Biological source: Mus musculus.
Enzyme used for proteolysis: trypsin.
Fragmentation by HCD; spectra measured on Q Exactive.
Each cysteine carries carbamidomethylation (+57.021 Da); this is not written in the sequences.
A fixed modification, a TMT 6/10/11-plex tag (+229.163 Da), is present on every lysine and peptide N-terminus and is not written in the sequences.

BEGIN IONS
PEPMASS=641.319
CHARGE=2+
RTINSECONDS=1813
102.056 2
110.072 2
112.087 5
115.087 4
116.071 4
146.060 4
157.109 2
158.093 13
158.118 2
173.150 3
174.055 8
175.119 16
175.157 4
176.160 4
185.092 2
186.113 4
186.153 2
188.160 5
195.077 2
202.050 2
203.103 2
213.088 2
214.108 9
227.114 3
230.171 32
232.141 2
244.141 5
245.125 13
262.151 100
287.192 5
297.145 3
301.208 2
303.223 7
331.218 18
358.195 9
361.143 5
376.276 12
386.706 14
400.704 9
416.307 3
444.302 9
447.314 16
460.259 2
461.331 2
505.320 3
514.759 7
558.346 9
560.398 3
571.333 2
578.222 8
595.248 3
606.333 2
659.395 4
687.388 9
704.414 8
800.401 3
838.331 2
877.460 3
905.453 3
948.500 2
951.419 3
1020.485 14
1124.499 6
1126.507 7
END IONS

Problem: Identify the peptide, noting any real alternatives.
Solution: TLNEW[Dioxidation]DSR, 90%

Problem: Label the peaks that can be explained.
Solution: 102.056 is Imm-E; 112.087 is Imm-R-NH3; 157.109 is y1-H2O; 158.093 is y1-NH3; 175.119 is y1; 230.171 is whole tag; 244.141 is y2-H2O; 245.125 is y2-NH3; 262.151 is y2; 303.223 is a1; 331.218 is b1; 416.307 is a2; 444.302 is b2; 558.346 is b3; 578.222 is y4-NH3; 595.248 is y4; 659.395 is a4; 687.388 is b4; 838.331 is y6; 877.460 is a5; 905.453 is b5; 951.419 is y7; 1020.485 is b6

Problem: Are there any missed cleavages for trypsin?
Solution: No, none.

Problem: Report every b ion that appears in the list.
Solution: b1, b2, b3, b4, b5 and b6.

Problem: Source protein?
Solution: Eukaryotic translation initiation factor 3 subunit D (Eif3d, O70194), residues 395 to 402.